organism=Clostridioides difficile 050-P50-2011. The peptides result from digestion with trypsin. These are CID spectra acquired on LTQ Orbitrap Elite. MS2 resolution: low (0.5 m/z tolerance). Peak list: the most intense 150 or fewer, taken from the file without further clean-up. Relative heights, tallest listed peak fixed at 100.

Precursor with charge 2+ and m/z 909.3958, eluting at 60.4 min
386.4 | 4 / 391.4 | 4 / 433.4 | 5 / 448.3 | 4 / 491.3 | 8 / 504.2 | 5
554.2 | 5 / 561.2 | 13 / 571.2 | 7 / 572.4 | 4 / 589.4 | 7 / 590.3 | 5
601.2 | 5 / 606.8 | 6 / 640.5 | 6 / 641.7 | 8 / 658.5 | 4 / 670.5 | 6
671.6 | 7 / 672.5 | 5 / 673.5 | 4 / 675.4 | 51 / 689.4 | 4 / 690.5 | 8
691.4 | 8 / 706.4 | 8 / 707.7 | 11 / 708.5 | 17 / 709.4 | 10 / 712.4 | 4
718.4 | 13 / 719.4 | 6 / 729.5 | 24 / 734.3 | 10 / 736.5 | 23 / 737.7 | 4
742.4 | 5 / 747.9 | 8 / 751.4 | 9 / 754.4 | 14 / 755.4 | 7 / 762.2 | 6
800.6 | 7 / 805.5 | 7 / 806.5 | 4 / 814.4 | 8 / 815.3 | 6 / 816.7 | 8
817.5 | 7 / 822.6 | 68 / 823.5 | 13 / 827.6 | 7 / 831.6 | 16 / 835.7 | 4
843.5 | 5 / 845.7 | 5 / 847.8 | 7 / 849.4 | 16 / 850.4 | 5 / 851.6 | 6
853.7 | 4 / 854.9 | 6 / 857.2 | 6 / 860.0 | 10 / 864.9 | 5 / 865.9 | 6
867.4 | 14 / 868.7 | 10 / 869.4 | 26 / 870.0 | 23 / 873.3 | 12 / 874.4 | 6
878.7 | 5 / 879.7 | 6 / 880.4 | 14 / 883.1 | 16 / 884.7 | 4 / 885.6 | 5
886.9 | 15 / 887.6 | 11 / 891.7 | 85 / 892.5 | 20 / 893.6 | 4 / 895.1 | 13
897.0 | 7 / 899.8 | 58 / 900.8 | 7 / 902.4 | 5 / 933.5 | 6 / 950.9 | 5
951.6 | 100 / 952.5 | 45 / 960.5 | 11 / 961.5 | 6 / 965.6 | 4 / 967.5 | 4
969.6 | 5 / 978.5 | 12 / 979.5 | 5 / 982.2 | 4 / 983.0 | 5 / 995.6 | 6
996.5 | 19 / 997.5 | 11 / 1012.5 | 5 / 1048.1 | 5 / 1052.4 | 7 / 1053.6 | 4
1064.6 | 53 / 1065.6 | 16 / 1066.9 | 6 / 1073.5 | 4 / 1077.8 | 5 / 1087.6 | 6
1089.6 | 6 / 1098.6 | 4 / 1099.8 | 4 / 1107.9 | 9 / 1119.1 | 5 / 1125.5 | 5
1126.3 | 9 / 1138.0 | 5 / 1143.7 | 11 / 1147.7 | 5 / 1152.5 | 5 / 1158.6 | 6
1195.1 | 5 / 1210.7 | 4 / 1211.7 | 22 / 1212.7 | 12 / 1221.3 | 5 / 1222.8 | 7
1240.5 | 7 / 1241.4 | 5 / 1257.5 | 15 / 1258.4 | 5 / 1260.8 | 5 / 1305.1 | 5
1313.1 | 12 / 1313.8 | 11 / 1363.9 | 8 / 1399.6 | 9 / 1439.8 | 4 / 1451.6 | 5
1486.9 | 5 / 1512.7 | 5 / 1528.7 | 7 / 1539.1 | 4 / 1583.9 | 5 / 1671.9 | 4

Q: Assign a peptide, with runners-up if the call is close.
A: {"DSESSTFIEFNGDVDR": "99%"}

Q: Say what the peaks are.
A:
561.2,y5
589.4,b6-H2O
675.4,y6
736.5,b7-H2O
737.7,b7-H2O isotope
754.4,b7
755.4,b7 isotope
805.5,y7-NH3
806.5,y7-NH3 isotope
822.6,y7
823.5,y7 isotope
849.4,b8-H2O
850.4,b8-H2O isotope
867.4,b8
933.5,y8-H2O
951.6,y8
952.5,y8 isotope
978.5,b9-H2O
979.5,b9-H2O isotope
996.5,b9
997.5,b9 isotope
1064.6,y9
1065.6,y9 isotope
1125.5,b10-H2O
1143.7,b10
1211.7,y10
1212.7,y10 isotope
1257.5,b11
1258.4,b11 isotope
1399.6,y12
1528.7,b14

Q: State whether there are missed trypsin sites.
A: No, none.